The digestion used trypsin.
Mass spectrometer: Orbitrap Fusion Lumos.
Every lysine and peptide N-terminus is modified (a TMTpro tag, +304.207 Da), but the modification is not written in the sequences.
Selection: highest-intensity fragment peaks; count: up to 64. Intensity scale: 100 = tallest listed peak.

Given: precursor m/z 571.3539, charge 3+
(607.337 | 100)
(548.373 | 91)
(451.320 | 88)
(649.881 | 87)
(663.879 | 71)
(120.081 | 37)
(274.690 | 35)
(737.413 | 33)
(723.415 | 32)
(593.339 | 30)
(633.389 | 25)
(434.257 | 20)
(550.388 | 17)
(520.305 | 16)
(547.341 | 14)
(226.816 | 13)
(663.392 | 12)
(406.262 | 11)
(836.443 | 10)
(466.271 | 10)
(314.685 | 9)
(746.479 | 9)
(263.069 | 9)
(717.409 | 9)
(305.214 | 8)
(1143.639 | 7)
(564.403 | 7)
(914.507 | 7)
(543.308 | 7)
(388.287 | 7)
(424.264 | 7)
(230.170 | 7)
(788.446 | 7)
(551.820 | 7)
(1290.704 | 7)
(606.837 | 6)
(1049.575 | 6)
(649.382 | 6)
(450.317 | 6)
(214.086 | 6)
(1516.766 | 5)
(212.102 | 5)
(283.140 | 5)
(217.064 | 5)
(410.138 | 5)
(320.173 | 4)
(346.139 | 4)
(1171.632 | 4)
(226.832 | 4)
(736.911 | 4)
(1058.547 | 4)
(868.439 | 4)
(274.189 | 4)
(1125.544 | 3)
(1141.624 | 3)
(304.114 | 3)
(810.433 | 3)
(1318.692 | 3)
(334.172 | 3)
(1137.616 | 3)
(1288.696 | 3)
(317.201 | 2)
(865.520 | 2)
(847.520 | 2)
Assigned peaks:
- y1, 451.320
- y2, 550.388
- b2, 520.305
- b3, 633.389
- b4, 746.479
- b5, 847.520
- b7, 1049.575
- y5-H2O++, 424.264
- intact tag, 305.214
Matches:
1. SQLLTSDLVK	99%
Modified residues: only the fixed ones | Precursor mass error: +1.3 ppm | Share of listed intensity explained: 18% | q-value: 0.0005 | Neutral mass: 1711.040 Da | Order not shown by the fragments: S1-Q2, S6-D7